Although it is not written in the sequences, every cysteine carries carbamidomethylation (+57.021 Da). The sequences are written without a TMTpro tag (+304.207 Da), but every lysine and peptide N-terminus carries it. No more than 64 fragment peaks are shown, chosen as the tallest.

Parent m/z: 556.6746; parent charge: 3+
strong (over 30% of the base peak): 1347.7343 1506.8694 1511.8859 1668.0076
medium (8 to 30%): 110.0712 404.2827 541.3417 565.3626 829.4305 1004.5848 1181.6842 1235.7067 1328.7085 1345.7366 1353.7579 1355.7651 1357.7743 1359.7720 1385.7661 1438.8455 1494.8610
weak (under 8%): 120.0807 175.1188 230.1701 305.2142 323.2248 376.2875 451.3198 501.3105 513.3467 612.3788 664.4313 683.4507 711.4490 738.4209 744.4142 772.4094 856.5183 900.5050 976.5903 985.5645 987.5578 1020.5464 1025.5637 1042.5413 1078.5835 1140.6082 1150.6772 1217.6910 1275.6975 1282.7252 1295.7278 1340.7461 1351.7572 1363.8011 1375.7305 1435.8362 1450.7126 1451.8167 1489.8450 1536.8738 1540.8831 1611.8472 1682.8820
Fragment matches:
451.32  y1
565.36  y2
664.43  y3
1150.68  y7
1004.58  b6
1217.69  b8
501.31  b2-NH3
711.45  b4-NH3
987.56  b6-NH3
976.59  a6
1668.01  precursor
120.08  imm F
305.21  whole tag
Possible identities:
1. GRPIFEVNK (confidence 90%)
Backbone bonds with an ion: 4 of 8
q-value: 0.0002
Order taken from the database: G1-R2, P3-E6

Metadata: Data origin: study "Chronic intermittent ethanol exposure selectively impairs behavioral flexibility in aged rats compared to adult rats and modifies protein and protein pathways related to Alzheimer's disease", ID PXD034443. Sample source (organism): Rattus norvegicus. Proteins were cut into peptides with trypsin. Run on Q Exactive HF.